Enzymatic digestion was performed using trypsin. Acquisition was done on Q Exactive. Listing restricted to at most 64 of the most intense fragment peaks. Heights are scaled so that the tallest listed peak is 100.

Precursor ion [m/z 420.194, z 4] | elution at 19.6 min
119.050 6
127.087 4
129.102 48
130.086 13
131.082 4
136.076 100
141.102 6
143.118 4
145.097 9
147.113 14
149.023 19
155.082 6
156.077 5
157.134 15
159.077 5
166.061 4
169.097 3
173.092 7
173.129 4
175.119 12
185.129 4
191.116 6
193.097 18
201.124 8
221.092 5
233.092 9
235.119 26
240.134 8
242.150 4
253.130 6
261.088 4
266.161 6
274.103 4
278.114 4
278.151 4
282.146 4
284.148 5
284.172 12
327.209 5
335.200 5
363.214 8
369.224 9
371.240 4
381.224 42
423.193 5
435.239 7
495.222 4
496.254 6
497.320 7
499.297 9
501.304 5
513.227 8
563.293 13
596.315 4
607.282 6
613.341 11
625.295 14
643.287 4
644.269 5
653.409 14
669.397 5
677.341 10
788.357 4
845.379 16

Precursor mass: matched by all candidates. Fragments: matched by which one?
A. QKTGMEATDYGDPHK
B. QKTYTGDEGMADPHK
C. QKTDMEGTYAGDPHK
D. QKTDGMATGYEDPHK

The answer is D. Looking at matched b and y ions, we get 5 for A, 6 for B, 5 for C and 9 for D.

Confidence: confident, 99%
Assignments: {"129.102": "y1-H2O+", "130.086": "y1-NH3+", "136.076": "Y immonium", "147.113": "y1+", "191.116": "y3++", "240.134": "b2-NH3+", "266.161": "y2-H2O+", "274.103": "int(TDG)", "284.172": "y2+", "363.214": "y3-H2O+", "381.224": "y3+", "423.193": "y7++", "496.254": "y4+", "513.227": "b5-NH3+", "607.282": "y5-H2O+", "625.295": "y5+", "643.287": "b6-H2O+", "644.269": "b6-NH3+", "788.357": "y6+", "845.379": "y7+"}